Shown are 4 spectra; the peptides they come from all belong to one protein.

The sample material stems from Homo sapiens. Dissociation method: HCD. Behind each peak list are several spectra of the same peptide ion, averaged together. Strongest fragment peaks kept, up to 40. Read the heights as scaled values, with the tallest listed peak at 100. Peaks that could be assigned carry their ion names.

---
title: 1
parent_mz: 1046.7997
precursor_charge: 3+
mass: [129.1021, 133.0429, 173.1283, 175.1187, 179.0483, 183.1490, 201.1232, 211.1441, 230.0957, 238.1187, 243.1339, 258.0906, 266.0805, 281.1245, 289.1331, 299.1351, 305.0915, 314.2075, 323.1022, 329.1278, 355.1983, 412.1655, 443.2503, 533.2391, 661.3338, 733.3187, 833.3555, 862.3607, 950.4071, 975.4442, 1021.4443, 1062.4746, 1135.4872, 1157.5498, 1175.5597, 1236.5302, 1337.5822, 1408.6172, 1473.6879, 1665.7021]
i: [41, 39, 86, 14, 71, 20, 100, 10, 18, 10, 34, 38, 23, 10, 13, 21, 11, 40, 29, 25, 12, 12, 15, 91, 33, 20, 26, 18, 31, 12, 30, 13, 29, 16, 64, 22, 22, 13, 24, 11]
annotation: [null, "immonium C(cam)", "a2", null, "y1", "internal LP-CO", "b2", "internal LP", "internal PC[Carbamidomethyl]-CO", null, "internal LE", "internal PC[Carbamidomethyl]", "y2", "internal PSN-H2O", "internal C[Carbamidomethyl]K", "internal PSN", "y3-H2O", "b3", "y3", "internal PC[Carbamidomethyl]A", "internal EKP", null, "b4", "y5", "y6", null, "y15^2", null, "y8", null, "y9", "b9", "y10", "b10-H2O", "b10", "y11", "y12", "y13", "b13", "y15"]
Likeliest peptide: SLLESEDC[Carbamidomethyl]KLPSNPC[Carbamidomethyl]ATTNAC[Carbamidomethyl]EKPIGSC[Carbamidomethyl] [99%]

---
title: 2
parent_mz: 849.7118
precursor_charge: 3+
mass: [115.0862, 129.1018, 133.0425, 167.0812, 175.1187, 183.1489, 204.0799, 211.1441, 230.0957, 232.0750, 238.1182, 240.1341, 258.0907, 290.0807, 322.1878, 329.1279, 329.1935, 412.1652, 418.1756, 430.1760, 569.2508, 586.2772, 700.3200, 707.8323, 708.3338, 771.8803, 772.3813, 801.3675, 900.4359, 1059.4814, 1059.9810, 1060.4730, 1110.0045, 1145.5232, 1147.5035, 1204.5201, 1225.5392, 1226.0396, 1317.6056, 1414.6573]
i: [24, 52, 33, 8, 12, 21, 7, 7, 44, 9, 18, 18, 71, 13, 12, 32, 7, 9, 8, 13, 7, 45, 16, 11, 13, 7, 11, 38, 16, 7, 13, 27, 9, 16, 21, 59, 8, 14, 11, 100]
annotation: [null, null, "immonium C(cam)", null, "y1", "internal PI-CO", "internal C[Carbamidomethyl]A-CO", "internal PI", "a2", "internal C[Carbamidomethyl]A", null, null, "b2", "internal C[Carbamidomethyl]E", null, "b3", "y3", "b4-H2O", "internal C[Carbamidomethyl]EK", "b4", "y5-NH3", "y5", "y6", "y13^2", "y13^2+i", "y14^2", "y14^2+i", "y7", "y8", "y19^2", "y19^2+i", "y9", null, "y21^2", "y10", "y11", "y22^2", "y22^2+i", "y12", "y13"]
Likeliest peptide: PC[Carbamidomethyl]ATTNAC[Carbamidomethyl]EKPIGSC[Carbamidomethyl]VTNPC[Carbamidomethyl]GPR [99%]

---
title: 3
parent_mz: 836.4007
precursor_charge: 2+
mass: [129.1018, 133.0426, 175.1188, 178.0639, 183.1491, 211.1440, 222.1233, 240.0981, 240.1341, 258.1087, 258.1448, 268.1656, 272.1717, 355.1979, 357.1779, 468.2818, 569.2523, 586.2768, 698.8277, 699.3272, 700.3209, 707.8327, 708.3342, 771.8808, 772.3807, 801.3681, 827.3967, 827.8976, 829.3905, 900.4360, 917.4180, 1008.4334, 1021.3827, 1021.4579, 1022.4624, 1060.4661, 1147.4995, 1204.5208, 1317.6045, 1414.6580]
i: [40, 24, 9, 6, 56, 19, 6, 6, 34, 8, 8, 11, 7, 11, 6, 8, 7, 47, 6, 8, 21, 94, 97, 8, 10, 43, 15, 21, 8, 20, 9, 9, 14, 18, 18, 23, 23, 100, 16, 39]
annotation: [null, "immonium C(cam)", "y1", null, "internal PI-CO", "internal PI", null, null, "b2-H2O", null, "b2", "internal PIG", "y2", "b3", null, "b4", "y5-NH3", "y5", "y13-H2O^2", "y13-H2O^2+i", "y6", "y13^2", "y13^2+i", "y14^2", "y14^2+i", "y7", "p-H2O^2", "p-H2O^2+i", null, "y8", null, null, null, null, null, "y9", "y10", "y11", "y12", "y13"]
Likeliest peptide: EKPIGSC[Carbamidomethyl]VTNPC[Carbamidomethyl]GPR [99%]

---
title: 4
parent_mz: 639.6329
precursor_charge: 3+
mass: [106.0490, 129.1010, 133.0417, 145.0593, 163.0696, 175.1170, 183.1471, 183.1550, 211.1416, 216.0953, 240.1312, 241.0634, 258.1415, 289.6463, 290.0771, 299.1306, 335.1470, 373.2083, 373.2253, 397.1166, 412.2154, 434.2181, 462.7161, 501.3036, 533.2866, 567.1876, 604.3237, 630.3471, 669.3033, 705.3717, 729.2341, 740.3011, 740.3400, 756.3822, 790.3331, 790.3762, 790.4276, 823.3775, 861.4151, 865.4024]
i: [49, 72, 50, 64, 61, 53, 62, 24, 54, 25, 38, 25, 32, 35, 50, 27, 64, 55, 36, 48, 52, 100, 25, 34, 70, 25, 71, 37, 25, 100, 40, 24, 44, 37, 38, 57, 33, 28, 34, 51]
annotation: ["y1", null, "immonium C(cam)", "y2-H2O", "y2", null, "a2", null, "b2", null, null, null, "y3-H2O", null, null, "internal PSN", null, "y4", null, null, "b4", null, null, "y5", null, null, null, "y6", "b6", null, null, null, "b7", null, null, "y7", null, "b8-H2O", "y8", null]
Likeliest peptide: LPSNPC[Carbamidomethyl]ATTNAC[Carbamidomethyl]EKPIGS [99%]

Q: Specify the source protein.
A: Keratin, type I cuticular Ha3-II (KRT33B, Q14525).

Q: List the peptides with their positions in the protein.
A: SLLESEDCKLPSNPCATTNACEKPIGSC (358-385), LPSNPCATTNACEKPIGS (367-384), PCATTNACEKPIGSCVTNPCGPR (371-393), EKPIGSCVTNPCGPR (379-393).

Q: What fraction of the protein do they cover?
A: They cover 9% of the protein, 36 of its 404 residues.